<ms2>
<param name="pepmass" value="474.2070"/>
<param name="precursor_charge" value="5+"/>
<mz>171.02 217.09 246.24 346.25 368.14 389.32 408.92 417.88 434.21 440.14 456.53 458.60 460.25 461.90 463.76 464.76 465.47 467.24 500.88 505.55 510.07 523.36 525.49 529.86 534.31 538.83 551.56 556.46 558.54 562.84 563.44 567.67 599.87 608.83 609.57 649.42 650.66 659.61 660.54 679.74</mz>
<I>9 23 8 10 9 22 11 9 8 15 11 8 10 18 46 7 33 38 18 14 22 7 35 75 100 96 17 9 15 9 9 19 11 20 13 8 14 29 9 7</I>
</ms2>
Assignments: 217.09 = b2, 389.32 = b4, 417.88 = b8++, 440.14 = y11+++, 525.49 = b10++, 534.31 = y4, 608.83 = y10++, 659.61 = y11++, 679.74 = y18+++
Assignment: TDDGSKDDDTTDNTHTNIHHK
Confidence: 0.90
Alternative assignments: none
PTMs: none; Theoretical neutral mass: 2366.0007 Da; Error: -0.9 ppm; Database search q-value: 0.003; Order not shown by the fragments: T1-D2, S5-D8, D9-T10, D12-N17, I18-K21

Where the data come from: The study covers Bathymodiolus thermophilus and Bathymodiolus azoricus. Sample conditions: material: gill tissue. Digest: trypsin. Fragments were measured at unit resolution, so match them within 0.5 m/z.